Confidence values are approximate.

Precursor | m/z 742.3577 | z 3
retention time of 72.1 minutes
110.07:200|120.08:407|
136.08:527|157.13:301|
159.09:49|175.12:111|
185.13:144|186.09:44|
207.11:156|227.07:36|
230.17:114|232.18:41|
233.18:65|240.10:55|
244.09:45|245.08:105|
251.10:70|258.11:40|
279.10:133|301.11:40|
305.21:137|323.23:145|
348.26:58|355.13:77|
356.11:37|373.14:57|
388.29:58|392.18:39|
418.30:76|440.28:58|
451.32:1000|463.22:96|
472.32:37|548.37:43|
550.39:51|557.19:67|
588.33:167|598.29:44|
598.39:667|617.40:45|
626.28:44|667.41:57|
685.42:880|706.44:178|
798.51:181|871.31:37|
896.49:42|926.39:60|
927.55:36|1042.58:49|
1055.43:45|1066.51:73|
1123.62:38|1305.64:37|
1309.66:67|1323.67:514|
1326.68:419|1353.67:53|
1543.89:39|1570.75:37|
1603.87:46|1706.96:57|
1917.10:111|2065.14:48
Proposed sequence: ALYDYDGQEQDELSFK[+304.2071] (99%)
Elemental formula: C93[13C]7H146N20[15N]2O35 | Monoisotopic mass: 2224.0496 Da | Error: +0.7 ppm | Bond coverage: 11 of 15 | From protein: Protein kinase C and casein kinase substrate in neurons protein 1 (Pacsin1, Q9Z0W5) | Protein positions: 389-404 | Observed mass: 2224.051 Da | Order not fixed by the main ion series: A1-L2, Y3-D4, D6-Q8
Explained peaks:
mz,ion
120.08,immonium F
136.08,immonium Y
157.13,a2
185.13,b2
186.09,int GQ
227.07,int DE-H2O
240.10,int QE-H2O
244.09,int QD
245.08,int DE
251.10,int YD-CO
258.11,int QE
279.10,int YD
301.11,int DGQ
305.21,whole tag
355.13,int EQD-H2O
373.14,int EQD
392.18,int LYD
451.32,y1
463.22,b4
557.19,int YDYD
598.29,a5
598.39,y2
626.28,b5
667.41,y3-H2O
685.42,y3
798.51,y4
926.39,b8
927.55,y5
1042.58,y6
1055.43,b9

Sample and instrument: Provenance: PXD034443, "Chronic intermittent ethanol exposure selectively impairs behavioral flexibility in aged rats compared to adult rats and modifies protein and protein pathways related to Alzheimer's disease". Source organism: Rattus norvegicus. The sample: material: hippocampus; time: aged (70 weeks old at start); tmt mix: ethanol gavage and water gavage rats; fraction: 9. Protease used: trypsin. The instrument in this experiment was Q Exactive HF.